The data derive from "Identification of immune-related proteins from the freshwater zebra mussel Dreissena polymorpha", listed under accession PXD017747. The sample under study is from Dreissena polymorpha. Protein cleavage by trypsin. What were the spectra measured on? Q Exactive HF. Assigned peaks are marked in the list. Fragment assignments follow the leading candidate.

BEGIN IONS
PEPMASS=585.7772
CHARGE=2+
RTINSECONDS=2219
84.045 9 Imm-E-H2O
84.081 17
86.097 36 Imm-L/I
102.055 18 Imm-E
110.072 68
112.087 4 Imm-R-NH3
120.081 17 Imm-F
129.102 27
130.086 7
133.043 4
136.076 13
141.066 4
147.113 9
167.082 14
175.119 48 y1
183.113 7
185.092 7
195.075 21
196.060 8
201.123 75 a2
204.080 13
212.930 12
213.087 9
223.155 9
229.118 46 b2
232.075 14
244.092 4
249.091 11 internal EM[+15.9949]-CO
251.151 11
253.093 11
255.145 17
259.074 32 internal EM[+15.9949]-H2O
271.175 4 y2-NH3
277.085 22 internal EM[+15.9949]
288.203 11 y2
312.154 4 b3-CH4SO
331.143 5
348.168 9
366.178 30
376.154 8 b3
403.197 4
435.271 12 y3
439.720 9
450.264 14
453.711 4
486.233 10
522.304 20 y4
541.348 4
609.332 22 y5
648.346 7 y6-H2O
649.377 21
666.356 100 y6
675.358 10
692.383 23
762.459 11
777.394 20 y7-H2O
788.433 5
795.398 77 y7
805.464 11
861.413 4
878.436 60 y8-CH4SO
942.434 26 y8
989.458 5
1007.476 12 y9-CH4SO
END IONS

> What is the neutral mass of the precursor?
Applying (m/z − 1.00728) × 2 yields 1169.540 Da.

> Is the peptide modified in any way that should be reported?
Yes, it carries oxidation on M3.

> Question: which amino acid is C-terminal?
It is arginine (R).

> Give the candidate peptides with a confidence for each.
VEM[+15.9949]EGSSFIR - 0.99

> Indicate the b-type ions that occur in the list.
b2 and b3.

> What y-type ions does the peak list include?
y1, y2, y3, y4, y5, y6, y7 and y8.